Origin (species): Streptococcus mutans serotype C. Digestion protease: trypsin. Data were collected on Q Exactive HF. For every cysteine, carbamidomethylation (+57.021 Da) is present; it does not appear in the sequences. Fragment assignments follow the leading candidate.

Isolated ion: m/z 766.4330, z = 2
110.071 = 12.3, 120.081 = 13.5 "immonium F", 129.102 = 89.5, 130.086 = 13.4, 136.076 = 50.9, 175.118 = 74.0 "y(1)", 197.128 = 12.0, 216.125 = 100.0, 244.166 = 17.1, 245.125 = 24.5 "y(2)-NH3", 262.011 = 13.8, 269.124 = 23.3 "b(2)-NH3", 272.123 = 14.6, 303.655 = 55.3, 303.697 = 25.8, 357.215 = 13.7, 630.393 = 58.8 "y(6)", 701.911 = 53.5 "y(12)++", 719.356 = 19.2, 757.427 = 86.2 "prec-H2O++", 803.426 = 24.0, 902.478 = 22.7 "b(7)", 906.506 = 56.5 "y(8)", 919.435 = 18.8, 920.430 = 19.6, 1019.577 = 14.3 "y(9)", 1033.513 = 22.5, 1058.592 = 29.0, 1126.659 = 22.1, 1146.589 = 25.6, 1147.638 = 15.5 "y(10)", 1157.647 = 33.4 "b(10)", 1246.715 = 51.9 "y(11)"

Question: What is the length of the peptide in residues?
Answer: The peptide has 13 residues.

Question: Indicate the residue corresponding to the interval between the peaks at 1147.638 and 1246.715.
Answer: The separation is 99.077, consistent with valine (V) at residue mass 99.068.

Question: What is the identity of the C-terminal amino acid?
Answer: Arginine (R).

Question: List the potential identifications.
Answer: ERVQIFEGVVISR
Certainty: confident